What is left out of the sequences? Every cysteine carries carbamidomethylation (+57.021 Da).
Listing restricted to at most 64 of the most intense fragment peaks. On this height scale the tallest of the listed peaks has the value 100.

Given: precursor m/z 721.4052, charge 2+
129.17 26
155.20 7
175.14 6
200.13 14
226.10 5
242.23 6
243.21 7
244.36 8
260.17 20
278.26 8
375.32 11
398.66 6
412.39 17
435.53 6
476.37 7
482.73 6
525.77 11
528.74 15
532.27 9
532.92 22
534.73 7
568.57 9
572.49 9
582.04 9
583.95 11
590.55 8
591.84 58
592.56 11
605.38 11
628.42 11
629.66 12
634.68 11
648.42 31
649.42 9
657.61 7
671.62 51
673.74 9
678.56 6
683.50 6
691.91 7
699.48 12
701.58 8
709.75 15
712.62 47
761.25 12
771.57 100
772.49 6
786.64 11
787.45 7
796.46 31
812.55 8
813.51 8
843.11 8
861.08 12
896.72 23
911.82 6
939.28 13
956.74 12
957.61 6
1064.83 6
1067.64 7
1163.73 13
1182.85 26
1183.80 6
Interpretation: TGLDRIDPAKDLK (confidence 99%)
Molecular formula: C62H108N18O21; Monoisotopic mass: 1440.7936 Da; Intensity explained: 48%; Cleavages seen: 6 of 12; Order not fixed by the main ion series: T1-D4, R5-I6, P8-K10
Labelled peaks: 771.57 (b7+), 591.84 (b11++), 671.62 (y6+), 712.62 (p-H2O++), 648.42 (b12++), 1182.85 (b11+), 129.17 (y1-H2O+), 260.17 (y2+), 528.74 (y9++), 375.32 (y3+), 786.64 (y7+), 244.36 (a3+), 1067.64 (b10+), 243.21 (y2-NH3+), 787.45 (y7+ 13C), 772.49 (b7+ 13C), 1183.80 (b11+ 13C), 242.23 (y2-H2O+)

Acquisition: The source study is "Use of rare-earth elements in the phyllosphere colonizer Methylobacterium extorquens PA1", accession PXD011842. This sample is of Methylorubrum extorquens PA1 origin. Experimental condition: strain: PA1; material: bacterial cells. The proteins underwent trypsin digestion. Recorded with HCD fragmentation (instrument: Orbitrap Fusion). Low-resolution MS/MS; allow 0.5 m/z on fragment masses.